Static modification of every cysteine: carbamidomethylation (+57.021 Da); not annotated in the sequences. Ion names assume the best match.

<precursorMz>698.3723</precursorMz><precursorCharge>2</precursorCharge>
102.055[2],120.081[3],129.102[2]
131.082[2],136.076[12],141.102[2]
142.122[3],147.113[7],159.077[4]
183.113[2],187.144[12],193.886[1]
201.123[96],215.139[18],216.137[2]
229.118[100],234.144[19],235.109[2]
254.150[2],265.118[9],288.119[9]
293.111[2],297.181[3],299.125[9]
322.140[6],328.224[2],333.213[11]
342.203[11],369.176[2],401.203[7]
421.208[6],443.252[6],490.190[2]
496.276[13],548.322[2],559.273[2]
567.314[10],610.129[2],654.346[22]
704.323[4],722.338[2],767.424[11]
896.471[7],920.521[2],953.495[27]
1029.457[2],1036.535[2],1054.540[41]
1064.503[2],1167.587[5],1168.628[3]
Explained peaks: y(1) 147.113, y(2) 234.144, y(3) 333.213, y(4) 496.276, y(5) 567.314, y(6) 654.346, y(7) 767.424, y(8) 896.471, y(9) 953.495, y(10) 1054.540, b(2) 229.118, b(3) 342.203, b(4) 443.252, y(1)-H2O 129.102, y(2)-H2O 216.137, y(10)-H2O 1036.535, a(2) 201.123, internal TG-CO 131.082, internal TG 159.077, internal IT-CO 187.144, internal IT 215.139, internal AY 235.109, internal TGE 288.119, internal SAY 322.140, internal LIT 328.224, internal ITGE 401.203, internal SAYV 421.208, Imm-E 102.055, Imm-Y 136.076
Possible peptides:
- DLITGEISAYVSK [99%]
Modifications: none
Molecular formula: C62H102N14O22
Monoisotopic mass: 1394.7293 Da
Matched intensity: 88%
Bonds covered: 11 of 12
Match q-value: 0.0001
Protein: Fumarate reductase flavoprotein subunit (frdA, O06913)
Organism: Helicobacter pylori
Observed mass: 1394.730 Da
Order taken from the database: D1-L2

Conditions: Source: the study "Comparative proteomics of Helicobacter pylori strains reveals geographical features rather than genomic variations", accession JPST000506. Experimental condition: organism: Helicobacter pylori. Digestion: trypsin.